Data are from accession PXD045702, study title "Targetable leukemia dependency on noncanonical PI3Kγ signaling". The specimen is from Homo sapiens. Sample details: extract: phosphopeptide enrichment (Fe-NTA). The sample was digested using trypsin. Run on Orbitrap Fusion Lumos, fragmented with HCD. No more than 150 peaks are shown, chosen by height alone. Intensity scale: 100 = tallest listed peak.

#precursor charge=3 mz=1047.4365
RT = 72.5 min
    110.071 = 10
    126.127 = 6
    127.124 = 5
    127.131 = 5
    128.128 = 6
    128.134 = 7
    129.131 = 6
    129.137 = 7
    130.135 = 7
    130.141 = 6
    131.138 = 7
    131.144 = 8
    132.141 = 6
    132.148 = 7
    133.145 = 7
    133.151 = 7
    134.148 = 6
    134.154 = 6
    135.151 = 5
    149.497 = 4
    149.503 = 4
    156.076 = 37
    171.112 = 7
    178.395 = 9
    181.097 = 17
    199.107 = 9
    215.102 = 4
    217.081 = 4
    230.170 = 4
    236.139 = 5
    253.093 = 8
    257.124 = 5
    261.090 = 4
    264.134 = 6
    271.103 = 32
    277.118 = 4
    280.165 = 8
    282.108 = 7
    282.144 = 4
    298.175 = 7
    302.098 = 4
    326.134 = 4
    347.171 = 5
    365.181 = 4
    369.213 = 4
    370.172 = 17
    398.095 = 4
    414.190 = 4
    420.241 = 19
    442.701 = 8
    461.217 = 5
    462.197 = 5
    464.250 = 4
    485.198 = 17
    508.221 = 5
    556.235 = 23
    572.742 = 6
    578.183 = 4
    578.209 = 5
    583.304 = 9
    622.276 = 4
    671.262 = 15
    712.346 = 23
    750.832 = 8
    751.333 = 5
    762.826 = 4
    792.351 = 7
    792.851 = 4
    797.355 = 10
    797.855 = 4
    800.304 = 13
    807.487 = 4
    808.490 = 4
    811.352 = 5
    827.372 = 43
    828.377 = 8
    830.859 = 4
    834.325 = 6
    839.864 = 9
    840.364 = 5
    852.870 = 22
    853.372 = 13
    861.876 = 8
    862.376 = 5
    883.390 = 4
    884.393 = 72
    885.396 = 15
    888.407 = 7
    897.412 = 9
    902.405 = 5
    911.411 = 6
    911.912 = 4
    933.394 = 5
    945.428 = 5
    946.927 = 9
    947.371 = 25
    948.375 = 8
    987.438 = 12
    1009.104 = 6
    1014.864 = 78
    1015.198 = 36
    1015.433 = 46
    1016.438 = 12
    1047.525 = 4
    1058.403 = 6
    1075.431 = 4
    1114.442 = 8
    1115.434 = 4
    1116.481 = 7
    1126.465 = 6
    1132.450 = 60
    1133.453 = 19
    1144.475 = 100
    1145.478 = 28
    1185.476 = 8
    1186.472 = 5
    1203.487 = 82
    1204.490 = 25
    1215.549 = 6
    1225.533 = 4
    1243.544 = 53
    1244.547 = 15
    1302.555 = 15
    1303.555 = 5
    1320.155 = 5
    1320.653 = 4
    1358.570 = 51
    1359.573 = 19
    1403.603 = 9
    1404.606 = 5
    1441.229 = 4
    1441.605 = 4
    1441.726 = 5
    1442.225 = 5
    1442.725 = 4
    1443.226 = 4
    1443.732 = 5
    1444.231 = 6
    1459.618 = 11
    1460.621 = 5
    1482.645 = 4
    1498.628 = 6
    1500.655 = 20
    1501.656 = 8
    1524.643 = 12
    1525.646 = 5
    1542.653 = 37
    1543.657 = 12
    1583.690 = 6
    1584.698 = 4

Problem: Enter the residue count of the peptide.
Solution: It contains 25 residues.

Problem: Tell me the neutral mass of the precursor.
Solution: Mass (neutral) 3139.288 Da, computed as (m/z − 1.00728) × 3.

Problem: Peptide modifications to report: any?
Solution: Yes, record a TMTpro tag on the N-terminus and phosphorylation on T11.

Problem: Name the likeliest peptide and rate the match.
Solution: (tmtpro)-DYEDGMEVDTT(ph)PTVAGQFEDADVDH (99%)

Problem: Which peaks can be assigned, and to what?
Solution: b7 (1144.475), y11 (1203.487), b5 (884.393), y10 (1132.450), b8 (1243.544), b9 (1358.570), b6 (1015.433), b4 (827.372), y1 (156.076), b11-H3PO4 (1542.653), y2 (271.103), b7 M+1 (1145.478), y11 M+1 (1204.490), y8 (947.371), y5 (556.235), b3 (712.346), y14 (1500.655), y10 M+1 (1133.453), b1 (420.241), b9 M+1 (1359.573), y4 (485.198), y3 (370.172), int(PT-H2O) (181.097), y6 (671.262), b5 M+1 (885.396), b8 M+1 (1244.547), y12 (1302.555), y7 (800.304), b11-H3PO4 M+1 (1543.657), a6 (987.438), b6 M+1 (1016.438), b10 (1459.618), immonium H (110.071), b2 (583.304), y13 (1403.603), int(PT) (199.107), y8 M+1 (948.375), y11-H2O (1185.476), int(PTV-H2O) (280.165), y14 M+1 (1501.656), reporter ion (131.144), y10-H2O (1114.442), b4 M+1 (828.377), y2-H2O (253.093), y14(2+) (750.832), reporter ion (130.135), int(PTV) (298.175), reporter ion (132.148), reporter ion (131.138), int(VA) (171.112), a7 (1116.481), reporter ion (133.145), y15-H3PO4(2+) (792.351), reporter ion (128.134), reporter ion (133.151), reporter ion (129.137), reporter ion (129.131), y9-NH3 (1058.403), reporter ion (134.148), reporter ion (130.141), reporter ion (128.128), reporter ion (126.127), reporter ion (132.141), reporter ion (134.154), b7-H2O (1126.465), y15-H3PO4 (1583.690), a8 (1215.549), y12 M+1 (1303.555), reporter ion (127.131), reporter ion (127.124), y14(2+) M+1 (751.333), y13 M+1 (1404.606), reporter ion (135.151), int(GQFE) (462.197), b10 M+1 (1460.621), int(AGQ) (257.124), y11-H2O M+1 (1186.472), y9 (1075.431), int(ME) (261.090), int(DTT(ph)) (398.095), b10-H2O (1441.605), int(FE) (277.118), int(PTVA) (369.213), int(EDG) (302.098), y15-H3PO4 M+1 (1584.698), b8-H2O (1225.533), int(VD) (215.102), int(DT) (217.081), y14-H2O (1482.645), y15-H3PO4(2+) M+1 (792.851)

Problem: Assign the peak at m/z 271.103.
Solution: mz=271.103; ion=y2; description=the last 2 residues (DH), charge 1+

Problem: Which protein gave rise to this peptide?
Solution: Methylosome subunit pICln (CLNS1A, P54105), residues 213 to 237.

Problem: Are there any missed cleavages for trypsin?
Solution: Count: 0.